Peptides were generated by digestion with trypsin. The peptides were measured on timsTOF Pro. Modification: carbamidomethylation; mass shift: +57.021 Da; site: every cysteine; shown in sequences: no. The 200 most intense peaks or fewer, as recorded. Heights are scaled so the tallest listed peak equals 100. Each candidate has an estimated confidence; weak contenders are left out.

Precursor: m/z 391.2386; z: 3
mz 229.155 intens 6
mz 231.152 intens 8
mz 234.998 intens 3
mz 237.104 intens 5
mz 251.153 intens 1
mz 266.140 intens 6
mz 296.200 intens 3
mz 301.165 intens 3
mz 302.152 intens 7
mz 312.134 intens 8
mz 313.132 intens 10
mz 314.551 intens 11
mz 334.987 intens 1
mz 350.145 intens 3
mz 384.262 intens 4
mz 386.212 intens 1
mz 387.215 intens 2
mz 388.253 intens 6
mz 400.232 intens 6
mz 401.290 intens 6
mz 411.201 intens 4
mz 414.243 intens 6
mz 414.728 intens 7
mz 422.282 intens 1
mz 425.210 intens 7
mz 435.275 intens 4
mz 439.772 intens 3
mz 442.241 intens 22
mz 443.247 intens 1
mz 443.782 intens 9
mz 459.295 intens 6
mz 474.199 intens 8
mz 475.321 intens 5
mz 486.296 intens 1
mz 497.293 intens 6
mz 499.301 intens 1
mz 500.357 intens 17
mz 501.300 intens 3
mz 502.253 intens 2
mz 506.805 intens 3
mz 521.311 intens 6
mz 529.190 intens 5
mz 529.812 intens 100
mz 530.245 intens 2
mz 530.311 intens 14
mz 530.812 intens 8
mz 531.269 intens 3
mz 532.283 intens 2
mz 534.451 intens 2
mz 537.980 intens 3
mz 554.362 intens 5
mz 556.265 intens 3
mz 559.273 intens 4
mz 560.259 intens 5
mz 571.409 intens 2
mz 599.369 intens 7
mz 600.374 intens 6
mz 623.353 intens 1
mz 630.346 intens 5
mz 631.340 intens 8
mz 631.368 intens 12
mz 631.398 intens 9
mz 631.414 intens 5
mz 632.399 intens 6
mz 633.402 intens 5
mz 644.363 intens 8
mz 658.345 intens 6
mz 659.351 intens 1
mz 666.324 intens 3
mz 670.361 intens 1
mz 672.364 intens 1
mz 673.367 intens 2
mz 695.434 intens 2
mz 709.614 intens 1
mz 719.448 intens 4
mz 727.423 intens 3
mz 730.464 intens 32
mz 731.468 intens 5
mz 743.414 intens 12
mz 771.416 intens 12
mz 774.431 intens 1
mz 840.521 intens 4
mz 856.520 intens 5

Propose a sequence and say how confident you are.
* IGDRVMVLIR - high, 99%

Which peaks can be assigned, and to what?
529.812 (y9(2+)), 730.464 (y6), 442.241 (b4), 500.357 (y4), 530.311 (y9(2+) iso1), 771.416 (b7), 631.398 (y5), 443.782 (y7(2+)), 530.812 (y9(2+) iso2), 425.210 (b4-NH3), 401.290 (y3), 414.243 (a4), 632.399 (y5 iso1), 731.468 (y6 iso1), 633.402 (y5 iso2), 435.275 (y7-NH3(2+)), 384.262 (y3-NH3), 501.300 (y8(2+)), 387.215 (int. RVM), 386.212 (b7(2+)), 443.247 (b4 iso1), 499.301 (b9(2+))